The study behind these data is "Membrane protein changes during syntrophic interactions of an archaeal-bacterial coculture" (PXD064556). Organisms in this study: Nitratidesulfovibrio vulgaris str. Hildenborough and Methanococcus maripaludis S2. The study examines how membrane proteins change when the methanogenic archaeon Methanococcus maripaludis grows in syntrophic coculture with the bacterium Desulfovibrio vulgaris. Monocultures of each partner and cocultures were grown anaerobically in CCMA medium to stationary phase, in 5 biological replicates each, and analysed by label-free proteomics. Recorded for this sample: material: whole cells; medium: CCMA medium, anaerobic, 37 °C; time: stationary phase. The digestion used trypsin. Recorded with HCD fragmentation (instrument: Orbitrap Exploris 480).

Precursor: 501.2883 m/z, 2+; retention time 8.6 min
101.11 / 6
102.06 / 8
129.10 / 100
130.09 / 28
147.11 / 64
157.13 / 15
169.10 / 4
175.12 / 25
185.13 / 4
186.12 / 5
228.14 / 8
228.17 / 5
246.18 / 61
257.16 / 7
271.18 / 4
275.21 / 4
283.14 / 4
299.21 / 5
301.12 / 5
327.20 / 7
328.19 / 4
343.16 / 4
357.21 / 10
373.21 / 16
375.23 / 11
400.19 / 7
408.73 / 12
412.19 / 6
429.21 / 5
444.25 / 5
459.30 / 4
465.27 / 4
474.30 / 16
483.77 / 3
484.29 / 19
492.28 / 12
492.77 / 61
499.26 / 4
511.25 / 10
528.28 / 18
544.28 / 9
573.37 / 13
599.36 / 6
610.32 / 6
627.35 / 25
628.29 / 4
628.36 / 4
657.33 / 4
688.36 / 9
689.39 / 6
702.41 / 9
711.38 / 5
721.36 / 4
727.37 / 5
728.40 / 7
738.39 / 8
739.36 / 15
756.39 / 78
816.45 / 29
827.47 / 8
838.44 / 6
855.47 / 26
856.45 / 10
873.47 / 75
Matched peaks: y(1) (147.11); y(2) (246.18); y(3) (375.23); y(4) (474.30); y(5) (573.37); y(6) (702.41); y(7) (816.45); y(7) 2+ (408.73); y(8) (873.47); b(2) (186.12); b(4) (429.21); b(5) (528.28); b(6) (627.35); b(7) (756.39); b(8) (855.47); y(1)-H2O (129.10); y(1)-NH3 (130.09); y(2)-H2O (228.17); y(3)-H2O (357.21); y(8)-NH3 (856.45); b(2)-NH3 (169.10); b(3)-NH3 (283.14); b(4)-NH3 (412.19); b(5)-NH3 (511.25); b(6)-NH3 (610.32); b(7)-H2O (738.39); b(7)-NH3 (739.36); b(8)-NH3 (838.44); a(1) (101.11); a(6) (599.36); p-H2O 2+ (492.28); p-NH3 2+ (492.77); internal-GNE (301.12); internal-EVV (328.19); internal-NEV (343.16); imm. E (102.06)
Hits: {"KGNEVVEVK": "99%"}
Modifications: none
Elemental formula: C43H76N12O15
Intensity explained: 79%
Bond coverage: 8 of 8
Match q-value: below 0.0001
Source protein: Putative (R)-citramalate synthase CimA (cimA, Q6LYH3)
Taxon: Methanococcus maripaludis
Neutral mass: 1000.562 Da
Stretches of unproven order: none